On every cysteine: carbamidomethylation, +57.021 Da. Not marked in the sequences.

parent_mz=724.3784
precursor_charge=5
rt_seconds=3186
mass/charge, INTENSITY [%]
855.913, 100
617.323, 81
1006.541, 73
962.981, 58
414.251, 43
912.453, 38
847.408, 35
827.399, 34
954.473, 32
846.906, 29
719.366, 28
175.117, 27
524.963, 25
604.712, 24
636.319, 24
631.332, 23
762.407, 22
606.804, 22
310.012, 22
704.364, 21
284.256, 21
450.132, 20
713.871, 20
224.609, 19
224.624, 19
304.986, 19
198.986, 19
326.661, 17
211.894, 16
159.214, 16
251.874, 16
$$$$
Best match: AVPEQIRPWVPGTYVTLGTDGFGFSDTRPAARR (confidence 90%)
Elemental formula: C163H249N47O47; Calculated mass: 3616.8539 Da; Mass error: +0.5 ppm; Protein: Pyruvate dehydrogenase E1 component (aceE, A0R0B0); Position in protein: 844-876; Protein's organism: Mycolicibacterium smegmatis; Observed mass: 3616.856 Da; Order not shown by the fragments: A1-V15, T19-D20, G21-F22, G23-D26, T27-R32
Labelled peaks:
  855.913 y16²⁺
  617.323 y11²⁺
  962.981 y18²⁺
  414.251 y7²⁺
  912.453 y17²⁺
  847.408 y16-NH3²⁺
  827.399 y15²⁺
  954.473 y18-NH3²⁺
  846.906 y16-H2O²⁺
  719.366 y13²⁺
  175.117 y1

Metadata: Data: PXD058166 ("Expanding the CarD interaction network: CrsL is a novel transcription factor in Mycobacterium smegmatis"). Organism of origin: Mycolicibacterium smegmatis. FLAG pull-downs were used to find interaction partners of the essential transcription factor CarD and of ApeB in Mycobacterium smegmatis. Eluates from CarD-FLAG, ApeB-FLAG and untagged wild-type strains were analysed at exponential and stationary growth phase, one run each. Sample details: material: cells; genotype: wild type (untagged); time: stationary phase (24 h); medium: Middlebrook 7H9 with 0.2% glycerol and 0.05% Tween 80; extract: anti-FLAG immunoprecipitation eluate. Proteolysis: trypsin. Precursors were fragmented using HCD; instrument: Orbitrap Fusion Lumos.